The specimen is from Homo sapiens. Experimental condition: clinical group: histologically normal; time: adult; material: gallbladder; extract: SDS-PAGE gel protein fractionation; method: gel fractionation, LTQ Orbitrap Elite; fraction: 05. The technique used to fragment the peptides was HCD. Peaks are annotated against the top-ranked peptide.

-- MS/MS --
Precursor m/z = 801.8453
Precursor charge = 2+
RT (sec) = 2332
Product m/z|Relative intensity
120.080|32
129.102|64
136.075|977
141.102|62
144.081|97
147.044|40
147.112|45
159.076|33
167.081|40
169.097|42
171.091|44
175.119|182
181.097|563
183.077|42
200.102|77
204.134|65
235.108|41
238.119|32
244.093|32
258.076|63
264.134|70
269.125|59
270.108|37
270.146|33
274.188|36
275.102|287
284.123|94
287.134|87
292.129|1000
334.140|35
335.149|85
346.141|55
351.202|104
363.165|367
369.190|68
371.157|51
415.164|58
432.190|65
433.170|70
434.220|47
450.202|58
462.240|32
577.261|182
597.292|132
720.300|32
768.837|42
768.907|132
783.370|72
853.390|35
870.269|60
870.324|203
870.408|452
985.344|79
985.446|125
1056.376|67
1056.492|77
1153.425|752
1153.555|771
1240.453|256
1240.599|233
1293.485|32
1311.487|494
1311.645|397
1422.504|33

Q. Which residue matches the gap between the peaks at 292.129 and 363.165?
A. The interval measures 71.036 and matches alanine (A), residue mass 71.037.

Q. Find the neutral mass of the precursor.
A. A neutral mass of 1601.676 Da follows from (m/z − 1.00728) × 2.

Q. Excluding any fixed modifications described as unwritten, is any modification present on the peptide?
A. Yes. What should be reported: carbamidomethylation on C13.

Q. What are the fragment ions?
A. 175.119 y(1), 335.149 y(2), 434.220 y(3), 597.292 y(4), 577.261 y(10)^2+, 292.129 b(2), 363.165 b(3), 450.202 b(4), 275.102 b(2)-NH3, 346.141 b(3)-NH3, 432.190 b(4)-H2O, 433.170 b(4)-NH3, 264.134 a(2), 269.125 QAS-H2O internal, 284.123 PAD internal, 287.134 QAS internal, 371.157 SPAD internal, 136.075 imm(Y)

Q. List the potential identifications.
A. YQASPADSGEYVC[Carbamidomethyl]R
Assignment confidence: very high

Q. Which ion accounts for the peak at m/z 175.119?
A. m/z 175.119 represents y(1), namely the last residue (R), charge 1+.

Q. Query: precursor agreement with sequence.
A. Computed m/z 801.8463, giving -1.2 ppm error.

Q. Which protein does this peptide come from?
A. Basement membrane-specific heparan sulfate proteoglycan core protein (HSPG2, P98160), residues 2395 to 2408.